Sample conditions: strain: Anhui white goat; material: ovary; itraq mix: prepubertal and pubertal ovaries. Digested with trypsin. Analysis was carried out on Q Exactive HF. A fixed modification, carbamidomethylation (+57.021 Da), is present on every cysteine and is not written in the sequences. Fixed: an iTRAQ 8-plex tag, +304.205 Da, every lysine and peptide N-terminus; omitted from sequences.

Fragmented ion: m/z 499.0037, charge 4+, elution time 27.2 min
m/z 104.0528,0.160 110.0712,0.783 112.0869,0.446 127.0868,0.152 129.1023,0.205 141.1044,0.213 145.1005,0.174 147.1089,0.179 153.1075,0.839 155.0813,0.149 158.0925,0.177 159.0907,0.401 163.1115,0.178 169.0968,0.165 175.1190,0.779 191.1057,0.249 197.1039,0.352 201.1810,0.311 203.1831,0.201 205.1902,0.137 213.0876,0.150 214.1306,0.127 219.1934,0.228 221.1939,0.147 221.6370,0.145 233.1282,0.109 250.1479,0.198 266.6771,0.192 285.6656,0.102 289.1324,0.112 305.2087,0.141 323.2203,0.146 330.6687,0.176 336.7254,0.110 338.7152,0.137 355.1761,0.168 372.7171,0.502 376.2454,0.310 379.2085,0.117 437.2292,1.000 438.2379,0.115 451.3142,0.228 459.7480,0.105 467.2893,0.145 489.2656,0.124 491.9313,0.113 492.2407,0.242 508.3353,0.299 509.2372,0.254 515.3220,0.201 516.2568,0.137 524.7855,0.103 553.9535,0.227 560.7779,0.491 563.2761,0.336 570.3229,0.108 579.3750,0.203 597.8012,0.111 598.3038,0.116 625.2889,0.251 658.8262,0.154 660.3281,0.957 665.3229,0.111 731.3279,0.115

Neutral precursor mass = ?
1991.986 Da, calculated as (m/z − 1.00728) × 4.

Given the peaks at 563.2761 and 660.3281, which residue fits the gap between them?
Taking the difference yields 97.0520, in agreement with proline (P), residue mass 97.0528.

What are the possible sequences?
ARPDSSSDGRPAWMR
How sure: 0.99
Alternatives: none

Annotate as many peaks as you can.
104.05 [imm M]; 112.09 [imm R-NH3]; 158.09 [y1-NH3]; 159.09 [imm W]; 169.10 [int(PA)]; 175.12 [y1]; 213.09 [int(PD)]; 214.13 [int(GR)]; 266.68 [b2++]; 289.13 [y2-NH3]; 330.67 [y5++]; 355.18 [int(PAW)]; 372.72 [b4++]; 376.25 [b1]; 437.23 [y7++]; 459.75 [b6++]; 492.24 [y3]; 515.32 [b2-NH3]; 560.78 [b8++]; 563.28 [y4]; 625.29 [y11++]; 658.83 [b10-NH3++]; 660.33 [y5]; 731.33 [y13++]

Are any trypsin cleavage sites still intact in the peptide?
No site was missed.